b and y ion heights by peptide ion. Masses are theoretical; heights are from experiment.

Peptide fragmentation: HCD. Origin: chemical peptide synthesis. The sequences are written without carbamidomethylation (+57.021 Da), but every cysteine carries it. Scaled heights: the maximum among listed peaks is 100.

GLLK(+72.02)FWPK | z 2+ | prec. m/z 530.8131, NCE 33
147.113:34 "y_1"
171.113:33 "b_2"
244.166:100 "y_2"
284.197:11 "b_3"
430.245:28 "y_3"
445.760:16 "y_6++"
484.313:4 "b_4"
577.313:39 "y_4"
777.429:66 "y_5"
890.513:53 "y_6"

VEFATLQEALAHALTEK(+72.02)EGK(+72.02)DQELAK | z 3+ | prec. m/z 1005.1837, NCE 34
147.113:21 "y_1"
218.150:18 "y_2"
229.118:100 "b_2"
331.234:23 "y_3"
376.187:30 "b_3"
460.277:10 "y_4"
588.335:23 "y_5"
703.362:19 "y_6"
920.968:11 "y_15++"
960.500:31 "y_8"
1048.547:12 "y_18++"
1089.542:16 "y_9"
1233.640:8 "y_21++"
1284.164:10 "y_22++"
1289.658:13 "y_10"
1457.738:13 "y_25++"
1519.749:16 "y_12"
1632.833:14 "y_13"
1703.870:17 "y_14"
1840.929:9 "y_15"
1911.966:10 "y_16"

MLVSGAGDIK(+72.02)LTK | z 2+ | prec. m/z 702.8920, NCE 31
147.113:49 "y_1"
245.132:100 "b_2"
248.160:18 "y_2"
344.200:36 "b_3"
361.245:16 "y_3"
431.232:9 "b_4"
488.254:4 "b_5"
559.291:5 "b_6"
561.361:17 "y_4"
674.445:9 "y_5"
789.472:5 "y_6"
846.493:34 "y_7"
917.530:12 "y_8"
974.552:22 "y_9"
1061.584:40 "y_10"
1160.652:15 "y_11"

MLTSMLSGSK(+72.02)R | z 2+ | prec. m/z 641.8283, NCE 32
175.119:61 "y_1"
245.132:42 "b_2"
346.180:27 "b_3"
375.235:13 "y_2"
433.212:6 "b_4"
462.267:5 "y_3"
469.242:3 "y_8++"
519.289:25 "y_4"
519.766:4 "y_9++"
576.308:9 "y_10++"
606.321:99 "y_5"
719.405:55 "y_6"
850.445:25 "y_7"
908.422:6 "b_9"
937.477:54 "y_8"
1038.525:100 "y_9"
1151.609:1 "y_10"